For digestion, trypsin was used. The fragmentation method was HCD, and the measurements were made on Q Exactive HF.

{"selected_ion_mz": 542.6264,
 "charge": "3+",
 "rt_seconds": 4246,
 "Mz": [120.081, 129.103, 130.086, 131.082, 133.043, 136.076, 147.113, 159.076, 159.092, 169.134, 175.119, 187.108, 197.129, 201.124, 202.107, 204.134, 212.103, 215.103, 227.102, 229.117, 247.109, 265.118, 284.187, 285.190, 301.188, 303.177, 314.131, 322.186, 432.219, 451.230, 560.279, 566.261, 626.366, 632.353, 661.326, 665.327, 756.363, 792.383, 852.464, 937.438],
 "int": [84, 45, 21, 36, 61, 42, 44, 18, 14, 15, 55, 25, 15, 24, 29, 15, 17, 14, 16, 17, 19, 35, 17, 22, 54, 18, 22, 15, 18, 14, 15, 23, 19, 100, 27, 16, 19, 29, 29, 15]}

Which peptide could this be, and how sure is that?
LNRELPEITQEGAR - firm

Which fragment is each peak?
{"175.119": "y1", "303.177": "y3", "432.219": "y4", "560.279": "y5", "626.366": "b5", "661.326": "y6", "852.464": "b7"}

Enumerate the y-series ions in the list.
y1, y3, y4, y5 and y6.

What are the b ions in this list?
b5 and b7.

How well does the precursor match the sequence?
We calculate m/z 542.6250, so the error is +2.5 ppm.

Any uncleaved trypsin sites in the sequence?
Total missed: 1 (after R3).